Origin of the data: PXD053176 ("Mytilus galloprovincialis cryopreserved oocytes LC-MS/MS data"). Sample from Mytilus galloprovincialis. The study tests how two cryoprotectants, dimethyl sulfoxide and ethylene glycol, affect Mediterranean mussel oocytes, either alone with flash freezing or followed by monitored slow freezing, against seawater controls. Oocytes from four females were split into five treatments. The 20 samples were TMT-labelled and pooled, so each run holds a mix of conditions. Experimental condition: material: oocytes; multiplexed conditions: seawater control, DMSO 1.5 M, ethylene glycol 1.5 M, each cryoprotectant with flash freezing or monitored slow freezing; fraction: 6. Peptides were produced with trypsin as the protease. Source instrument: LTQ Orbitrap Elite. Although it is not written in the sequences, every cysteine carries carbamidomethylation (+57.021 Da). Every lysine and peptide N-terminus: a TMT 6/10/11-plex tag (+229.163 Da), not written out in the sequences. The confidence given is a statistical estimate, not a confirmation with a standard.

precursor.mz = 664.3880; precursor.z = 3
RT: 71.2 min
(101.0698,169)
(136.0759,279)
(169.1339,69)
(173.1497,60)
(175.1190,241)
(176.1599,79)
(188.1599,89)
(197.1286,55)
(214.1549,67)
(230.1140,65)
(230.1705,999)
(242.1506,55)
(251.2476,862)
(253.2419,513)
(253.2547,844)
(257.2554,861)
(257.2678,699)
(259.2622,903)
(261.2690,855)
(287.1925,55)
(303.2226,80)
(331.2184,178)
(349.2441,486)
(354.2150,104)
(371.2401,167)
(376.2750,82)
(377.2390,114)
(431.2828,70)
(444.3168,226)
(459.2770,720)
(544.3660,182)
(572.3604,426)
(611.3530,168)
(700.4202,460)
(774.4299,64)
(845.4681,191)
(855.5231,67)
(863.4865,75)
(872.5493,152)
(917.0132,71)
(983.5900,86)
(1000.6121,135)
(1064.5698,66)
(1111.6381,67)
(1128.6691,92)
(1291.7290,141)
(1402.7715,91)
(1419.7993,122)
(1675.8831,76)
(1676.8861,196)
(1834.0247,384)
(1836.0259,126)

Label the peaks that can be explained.
175.1190 = y1+; 371.2401 = y3+; 872.5493 = y6+; 1000.6121 = y7+; 1128.6691 = y8+; 1291.7290 = y9+; 1419.7993 = y10+; 331.2184 = b1+; 459.2770 = b2+; 572.3604 = b3+; 700.4202 = b4+; 863.4865 = b5+; 354.2150 = y3-NH3+; 855.5231 = y6-NH3+; 983.5900 = y7-NH3+; 1111.6381 = y8-NH3+; 1402.7715 = y10-NH3+; 845.4681 = b5-H2O+; 303.2226 = a1+; 431.2828 = a2+; 544.3660 = a3+; 101.0698 = imm(Q); 136.0759 = imm(Y); 230.1705 = cleaved tag

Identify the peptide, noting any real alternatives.
TQIQYQQGSKPVR
Assignment confidence: near certain